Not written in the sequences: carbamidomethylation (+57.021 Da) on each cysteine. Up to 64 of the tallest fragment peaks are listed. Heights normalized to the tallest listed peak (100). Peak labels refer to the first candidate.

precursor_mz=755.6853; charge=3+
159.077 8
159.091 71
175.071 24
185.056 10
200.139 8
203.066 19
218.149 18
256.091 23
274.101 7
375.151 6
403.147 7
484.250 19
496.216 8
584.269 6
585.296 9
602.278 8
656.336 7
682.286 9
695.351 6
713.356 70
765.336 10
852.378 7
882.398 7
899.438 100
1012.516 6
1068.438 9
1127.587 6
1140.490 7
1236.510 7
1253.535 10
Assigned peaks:
218.149	y2+
484.250	y4+
585.296	y5+
656.336	y6+
713.356	y7+
899.438	y8+
1012.516	y9+
203.066	b2+
274.101	b3+
403.147	b4+
602.278	b6+
765.336	b7+
852.378	b8+
1068.438	b10+
1253.535	b12+
200.139	y2-H2O+
695.351	y7-H2O+
882.398	y8-NH3+
185.056	b2-H2O+
256.091	b3-H2O+
584.269	b6-H2O+
1236.510	b12-NH3+
175.071	a2+
375.151	a4+
159.077	internal-SA
159.091	immonium W
Matches:
  DSAEKAYSTDANIWGATHEAK | 0.99
Modified residues: none
Elemental formula: C97H145N27O36
Mass error: -0.2 ppm
Intensity explained: 94%
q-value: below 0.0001
Precursor neutral mass: 2264.034 Da
Residues whose order the peaks leave open: D1-S2, K5-A6, T9-D10, A11-N12, H18-E19, A20-K21

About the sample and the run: Sample: Microbacterium sp. Conditions of this sample: strain: HG3. Digestion enzyme: trypsin. Spectrometer: Q Exactive HF.